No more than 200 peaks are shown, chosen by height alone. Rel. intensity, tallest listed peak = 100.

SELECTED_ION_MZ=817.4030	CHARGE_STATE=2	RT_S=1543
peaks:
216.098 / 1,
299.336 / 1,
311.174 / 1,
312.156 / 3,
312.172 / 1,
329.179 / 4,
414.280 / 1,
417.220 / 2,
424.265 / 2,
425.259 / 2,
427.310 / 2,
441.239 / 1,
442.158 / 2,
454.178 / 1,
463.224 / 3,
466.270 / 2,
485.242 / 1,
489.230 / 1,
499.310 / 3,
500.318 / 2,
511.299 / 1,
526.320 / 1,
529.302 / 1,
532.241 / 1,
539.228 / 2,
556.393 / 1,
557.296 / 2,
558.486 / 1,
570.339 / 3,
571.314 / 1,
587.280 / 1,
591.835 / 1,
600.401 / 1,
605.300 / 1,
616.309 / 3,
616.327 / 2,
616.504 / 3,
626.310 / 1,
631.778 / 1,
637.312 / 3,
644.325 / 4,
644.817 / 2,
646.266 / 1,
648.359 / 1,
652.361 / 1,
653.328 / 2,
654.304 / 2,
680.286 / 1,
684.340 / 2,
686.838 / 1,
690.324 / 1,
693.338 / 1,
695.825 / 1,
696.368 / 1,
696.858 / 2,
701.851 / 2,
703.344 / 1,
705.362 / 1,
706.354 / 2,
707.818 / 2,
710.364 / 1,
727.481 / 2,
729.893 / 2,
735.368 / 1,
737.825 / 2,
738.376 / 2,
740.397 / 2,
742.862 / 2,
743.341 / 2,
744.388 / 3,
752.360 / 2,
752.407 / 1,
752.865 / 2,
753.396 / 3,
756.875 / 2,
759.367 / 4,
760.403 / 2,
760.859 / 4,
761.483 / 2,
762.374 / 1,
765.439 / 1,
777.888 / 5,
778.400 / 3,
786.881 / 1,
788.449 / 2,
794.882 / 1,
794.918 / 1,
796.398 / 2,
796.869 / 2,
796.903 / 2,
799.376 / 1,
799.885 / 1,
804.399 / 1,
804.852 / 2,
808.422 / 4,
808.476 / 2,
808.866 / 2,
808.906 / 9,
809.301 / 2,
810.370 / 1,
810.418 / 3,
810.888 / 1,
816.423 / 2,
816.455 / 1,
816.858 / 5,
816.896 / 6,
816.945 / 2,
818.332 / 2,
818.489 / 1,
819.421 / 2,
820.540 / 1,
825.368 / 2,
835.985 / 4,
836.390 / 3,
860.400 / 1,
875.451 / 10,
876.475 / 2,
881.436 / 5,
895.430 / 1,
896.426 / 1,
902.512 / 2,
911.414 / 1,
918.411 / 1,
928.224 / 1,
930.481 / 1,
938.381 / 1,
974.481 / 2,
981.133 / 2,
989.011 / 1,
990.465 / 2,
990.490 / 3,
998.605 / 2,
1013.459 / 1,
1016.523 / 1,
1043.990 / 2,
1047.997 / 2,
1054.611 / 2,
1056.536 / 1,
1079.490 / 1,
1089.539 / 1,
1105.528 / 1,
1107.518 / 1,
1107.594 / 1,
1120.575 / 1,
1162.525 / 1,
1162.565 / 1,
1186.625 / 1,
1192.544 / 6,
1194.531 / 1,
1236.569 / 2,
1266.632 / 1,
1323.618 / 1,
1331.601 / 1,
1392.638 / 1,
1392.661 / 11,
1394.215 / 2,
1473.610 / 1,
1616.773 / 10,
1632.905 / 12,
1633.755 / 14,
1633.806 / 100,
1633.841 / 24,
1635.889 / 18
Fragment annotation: 705.362 y6, 875.451 y8 +GL, 990.490 y9 +N[Deamidated], 1105.528 y10 +D, 1192.544 y11 +S, 653.328 y12++ +I, 1392.661 y13 +S, 760.859 y14++ +Q, 329.179 b3 +IQS, 529.302 b5 +IS, 644.325 b6 +D, 1331.601 b13, 644.817 y12-NH3++, 752.360 y14-NH3++, 311.174 b3-H2O, 312.156 b3-NH3, 626.310 b6-H2O, 616.327 a6, 808.906 precursor-NH3++, 1633.806 precursor, 752.865 y14-NH3++ 13C
Best candidate: IQSISDN[Deamidated]GLDAESKR
Chance of being right: 95%
Modifications: deamidation on N7 | Precursor mass error: -2.5 ppm | Share of listed intensity explained: 35% | Backbone bonds with an ion: 9 of 14 | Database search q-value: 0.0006 | Protein: Dipeptidyl carboxypeptidase (D1632_05040, A0A3M7LCQ5) | Position in protein: 151-165 | Neutral mass: 1632.791 Da

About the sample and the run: Species of origin: Chryseobacterium nematophagum. Sample details: material: culture supernatant (secreted proteins); time: overnight culture; extract: TCA precipitation. The proteins were cleaved with trypsin. The mass spectrometer used for acquisition was timsTOF HT.